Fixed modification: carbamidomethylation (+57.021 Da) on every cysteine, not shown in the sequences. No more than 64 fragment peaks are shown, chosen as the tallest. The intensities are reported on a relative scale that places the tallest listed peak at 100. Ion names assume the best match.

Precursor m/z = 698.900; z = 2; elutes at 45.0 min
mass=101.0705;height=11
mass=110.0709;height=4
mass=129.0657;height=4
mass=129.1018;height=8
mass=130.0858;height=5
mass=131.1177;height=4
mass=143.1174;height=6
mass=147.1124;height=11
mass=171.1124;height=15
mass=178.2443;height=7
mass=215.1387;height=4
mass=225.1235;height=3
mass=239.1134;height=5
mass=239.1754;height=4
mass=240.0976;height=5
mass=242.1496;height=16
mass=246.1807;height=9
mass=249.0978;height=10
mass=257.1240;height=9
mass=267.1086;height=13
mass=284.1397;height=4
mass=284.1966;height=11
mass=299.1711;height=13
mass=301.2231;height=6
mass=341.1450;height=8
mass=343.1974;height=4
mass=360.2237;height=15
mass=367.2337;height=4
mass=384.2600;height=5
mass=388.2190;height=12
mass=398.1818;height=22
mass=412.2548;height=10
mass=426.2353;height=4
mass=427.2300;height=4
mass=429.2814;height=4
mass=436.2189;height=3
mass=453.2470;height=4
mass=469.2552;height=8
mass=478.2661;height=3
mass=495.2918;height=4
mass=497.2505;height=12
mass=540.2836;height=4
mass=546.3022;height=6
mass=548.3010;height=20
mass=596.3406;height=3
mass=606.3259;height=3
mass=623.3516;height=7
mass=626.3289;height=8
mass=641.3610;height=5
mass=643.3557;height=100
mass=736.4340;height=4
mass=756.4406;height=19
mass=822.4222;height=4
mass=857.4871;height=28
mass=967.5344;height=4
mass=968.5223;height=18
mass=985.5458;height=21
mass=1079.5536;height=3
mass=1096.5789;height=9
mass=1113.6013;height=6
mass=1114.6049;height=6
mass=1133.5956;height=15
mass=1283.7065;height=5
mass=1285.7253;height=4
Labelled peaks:
101.0705,imm. Q
129.1018,y1-H2O
130.0858,y1-NH3
143.1174,a2
147.1124,y1
171.1124,b2
215.1387,TL internal
242.1496,LQ internal
246.1807,y2
257.1240,QQ internal
284.1397,PW internal
284.1966,b3
299.1711,GLQ internal
343.1974,y3-NH3
360.2237,y3
384.2600,a4
398.1818,PWN internal
412.2548,b4
427.2300,GLQQ internal
497.2505,PWNV internal
546.3022,y4
548.3010,y9-H2O 2+
623.3516,b6-H2O
626.3289,y5-NH3
641.3610,b6
643.3557,y5
736.4340,b7-H2O
756.4406,y6
857.4871,y7
967.5344,y8-H2O
968.5223,y8-NH3
985.5458,y8
1096.5789,y9-NH3
1113.6013,y9
1114.6049,y9 isotope
1283.7065,y11
Peptide: IGLQQTLPWNVK, high, 99%
PTMs: none
Chemical formula: C65H105N17O17
Observed mass: 1395.785 Da
Stretches of unproven order: none

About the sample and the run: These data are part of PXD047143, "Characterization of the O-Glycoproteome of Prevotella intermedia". The sample analysed here came from Prevotella intermedia ATCC 25611 = DSM 20706. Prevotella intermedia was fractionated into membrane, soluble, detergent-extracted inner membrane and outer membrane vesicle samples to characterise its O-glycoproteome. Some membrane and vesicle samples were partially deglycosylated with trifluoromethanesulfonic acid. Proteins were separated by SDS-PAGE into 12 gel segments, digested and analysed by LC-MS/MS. Proteins were cut into peptides with trypsin. The instrument in this experiment was Orbitrap Fusion Lumos.